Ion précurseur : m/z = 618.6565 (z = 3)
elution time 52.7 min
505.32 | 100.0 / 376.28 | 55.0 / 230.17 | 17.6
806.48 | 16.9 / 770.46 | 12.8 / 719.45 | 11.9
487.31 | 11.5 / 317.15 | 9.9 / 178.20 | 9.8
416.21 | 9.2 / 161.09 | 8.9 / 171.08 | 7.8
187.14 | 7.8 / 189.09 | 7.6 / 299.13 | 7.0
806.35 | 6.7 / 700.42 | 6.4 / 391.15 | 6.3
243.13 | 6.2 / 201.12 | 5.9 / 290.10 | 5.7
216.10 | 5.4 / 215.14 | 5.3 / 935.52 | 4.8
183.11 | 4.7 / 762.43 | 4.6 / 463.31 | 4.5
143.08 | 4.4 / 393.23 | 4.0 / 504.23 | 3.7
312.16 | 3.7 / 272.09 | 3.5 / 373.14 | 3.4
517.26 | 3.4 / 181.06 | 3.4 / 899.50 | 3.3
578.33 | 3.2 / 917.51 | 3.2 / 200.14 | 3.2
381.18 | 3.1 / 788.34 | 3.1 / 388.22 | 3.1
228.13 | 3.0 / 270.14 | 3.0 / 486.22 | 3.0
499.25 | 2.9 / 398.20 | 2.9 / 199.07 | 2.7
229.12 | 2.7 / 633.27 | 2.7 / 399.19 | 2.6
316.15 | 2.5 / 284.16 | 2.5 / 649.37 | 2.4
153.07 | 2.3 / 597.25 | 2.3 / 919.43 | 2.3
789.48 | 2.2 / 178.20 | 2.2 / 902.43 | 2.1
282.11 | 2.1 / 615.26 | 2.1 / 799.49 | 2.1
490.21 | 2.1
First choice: TSQVTSSDLESTLEK(+229.16) (99%)
Modified residues: a TMT 6/10/11-plex tag on K15 | Explained intensity: 77% | Backbone bonds with an ion: 10 of 14 | From protein: Leucine-rich PPR motif-containing protein, mitochondrial (Lrpprc, Q6PB66) | Residues the ladder does not order: T1-S2, S6-D8, T12-L13
Peaks accounted for: 161.09 [a2], 171.08 [b2-18], 183.11 [VT-18 internal], 187.14 [TL-28 internal], 189.09 [b2], 200.14 [QV-28 internal], 201.12 [VT internal], 215.14 [TL internal], 216.10 [SQ internal], 228.13 [QV internal], 229.12 [DL internal], 230.17 [tag ion], 243.13 [LE internal], 272.09 [SSD-18 internal], 290.10 [SSD internal], 299.13 [b3-18], 316.15 [SDL internal], 317.15 [b3], 376.28 [y1], 388.22 [a4], 391.15 [TSSD internal], 398.20 [b4-18], 399.19 [b4-17], 416.21 [b4], 487.31 [y2-18], 499.25 [b5-18], 505.32 [y2], 517.26 [b5], 719.45 [y4], 788.34 [b8-18], 806.35 [b8], 806.48 [y5], 917.51 [y6-18], 919.43 [b9], 935.52 [y6]

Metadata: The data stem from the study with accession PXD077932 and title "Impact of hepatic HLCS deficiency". The sample originates from Mus musculus. Sample details: run type: fraction series; material: liver; genotype: Hlcs floxed; time: 24 h fasted; tmt mix: eGFP-injected control and iCre-injected Hlcs liver knockout; fraction: 7. For digestion, trypsin was used. Which instrument and fragmentation? Orbitrap Fusion Lumos and HCD.